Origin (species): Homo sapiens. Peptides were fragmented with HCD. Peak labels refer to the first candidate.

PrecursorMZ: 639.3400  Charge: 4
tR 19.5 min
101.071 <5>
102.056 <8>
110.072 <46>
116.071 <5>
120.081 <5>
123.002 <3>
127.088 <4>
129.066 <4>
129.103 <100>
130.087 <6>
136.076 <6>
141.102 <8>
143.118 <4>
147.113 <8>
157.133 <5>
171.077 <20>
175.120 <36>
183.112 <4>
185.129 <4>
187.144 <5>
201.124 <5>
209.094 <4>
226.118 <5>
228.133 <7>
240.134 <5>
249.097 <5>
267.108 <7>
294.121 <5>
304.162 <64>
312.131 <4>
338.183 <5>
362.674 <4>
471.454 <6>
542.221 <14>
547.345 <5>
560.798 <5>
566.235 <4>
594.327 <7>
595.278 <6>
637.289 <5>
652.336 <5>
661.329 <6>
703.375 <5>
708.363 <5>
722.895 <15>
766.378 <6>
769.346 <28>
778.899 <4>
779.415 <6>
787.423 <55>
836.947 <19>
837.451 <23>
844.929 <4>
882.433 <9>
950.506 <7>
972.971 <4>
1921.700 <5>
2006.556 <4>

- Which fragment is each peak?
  {"y1": 175.120, "y2": 304.162, "y6": 703.375, "y10(2+)": 594.327, "y12(2+)": 722.895, "y13(2+)": 787.423, "y14(2+)": 836.947, "y16(2+)": 950.506, "b3": 312.131, "b5": 542.221, "b7": 769.346, "b8": 882.433, "y13-NH3(2+)": 778.899, "b3-H2O": 294.121, "b6-H2O": 637.289, "int LN": 228.133, "int HE-H2O": 249.097, "int HE": 267.108, "imm(E)": 102.056, "imm(H)": 110.072, "y14(2+) M+1": 837.451}

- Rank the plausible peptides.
    SSHETLNIVEEKKRAEVGKDER (strong)

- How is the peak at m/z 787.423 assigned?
  At m/z 787.423 the ion is y13(2+), which denotes the last 13 residues (EEKKRAEVGKDER), charge 2+.